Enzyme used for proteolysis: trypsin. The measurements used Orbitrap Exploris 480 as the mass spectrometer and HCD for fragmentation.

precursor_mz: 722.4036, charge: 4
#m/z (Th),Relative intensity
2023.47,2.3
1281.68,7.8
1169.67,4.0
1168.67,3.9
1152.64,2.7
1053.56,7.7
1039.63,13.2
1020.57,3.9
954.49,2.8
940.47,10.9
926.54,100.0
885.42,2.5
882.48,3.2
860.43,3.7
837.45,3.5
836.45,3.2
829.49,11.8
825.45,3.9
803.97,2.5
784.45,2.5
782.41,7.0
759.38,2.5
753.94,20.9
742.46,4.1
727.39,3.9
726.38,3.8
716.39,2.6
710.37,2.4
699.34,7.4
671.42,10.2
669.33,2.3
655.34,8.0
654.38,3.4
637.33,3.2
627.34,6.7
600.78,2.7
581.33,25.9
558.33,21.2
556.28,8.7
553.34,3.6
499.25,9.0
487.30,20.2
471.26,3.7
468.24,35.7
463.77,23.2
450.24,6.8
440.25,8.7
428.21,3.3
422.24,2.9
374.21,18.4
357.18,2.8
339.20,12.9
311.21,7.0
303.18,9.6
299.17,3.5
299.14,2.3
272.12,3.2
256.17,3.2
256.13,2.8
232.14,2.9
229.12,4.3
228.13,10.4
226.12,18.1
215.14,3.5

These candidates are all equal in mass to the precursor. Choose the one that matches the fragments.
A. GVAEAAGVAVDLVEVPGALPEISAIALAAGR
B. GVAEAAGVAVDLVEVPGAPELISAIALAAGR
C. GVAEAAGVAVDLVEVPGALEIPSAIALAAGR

C, peptide GVAEAAGVAVDLVEVPGALEIPSAIALAAGR.

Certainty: high, 99%
Annotation:
m/z 232.14: y2+
m/z 303.18: y3+
m/z 374.21: y4+
m/z 487.30: y5+
m/z 558.33: y6+
m/z 671.42: y7+
m/z 742.46: y8+
m/z 829.49: y9+
m/z 926.54: y10+
m/z 463.77: y10++
m/z 1039.63: y11+
m/z 1168.67: y12+
m/z 753.94: y16++
m/z 228.13: b3+
m/z 357.18: b4+
m/z 428.21: b5+
m/z 499.25: b6+
m/z 556.28: b7+
m/z 655.34: b8+
m/z 726.38: b9+
m/z 825.45: b10+
m/z 940.47: b11+
m/z 1053.56: b12+
m/z 1152.64: b13+
m/z 1281.68: b14+
m/z 637.33: b8-H2O+
m/z 471.26: a6+
m/z 226.12: PGA internal
m/z 229.12: DL internal
m/z 256.13: PSA internal
m/z 256.17: AIA internal
m/z 272.12: AEA internal
m/z 299.17: AAGV internal
m/z 339.20: PGAL internal
m/z 440.25: PSAIA internal
m/z 468.24: PGALE internal
m/z 553.34: PSAIAL internal
m/z 581.33: PGALEI internal
m/z 1169.67: y12+ 13C